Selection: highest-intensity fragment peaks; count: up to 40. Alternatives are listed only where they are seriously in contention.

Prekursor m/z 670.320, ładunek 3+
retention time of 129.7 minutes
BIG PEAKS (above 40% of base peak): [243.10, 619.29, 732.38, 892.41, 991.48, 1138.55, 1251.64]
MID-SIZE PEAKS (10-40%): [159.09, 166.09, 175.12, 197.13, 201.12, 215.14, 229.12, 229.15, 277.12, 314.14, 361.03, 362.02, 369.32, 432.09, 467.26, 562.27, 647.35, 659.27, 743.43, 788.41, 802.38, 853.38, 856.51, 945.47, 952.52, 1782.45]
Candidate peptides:
* [Acetyl]-AEAGSNSVLFVC[Carbamidomethyl]LGNIC[Carbamidomethyl]R: 0.99
Chemical formula: C84H137N25O28S2; Calculated monoisotopic mass: 2007.9506 Da; Share of listed intensity explained: 55%; Cleavages seen: 11 of 17; Taxon: Cricetulus griseus; Precursor neutral mass: 2007.938 Da
Annotation:
175.12	y1+
243.10	b2+
314.14	b3+
562.27	y4+
619.29	y5+
659.27	b7+
732.38	y6+
892.41	y7+
991.48	y8+
1138.55	y9+
1251.64	y10+

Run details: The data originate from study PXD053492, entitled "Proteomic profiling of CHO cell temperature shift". The analysed material came from Cricetulus griseus. Recorded for this sample: strain: CHO-K1 (monoclonal antibody producing); material: cells; medium: SFM-II; treatment: 37 °C (no shift). The peptides result from digestion with trypsin. Fragment spectra were generated by HCD and measured on Orbitrap Eclipse.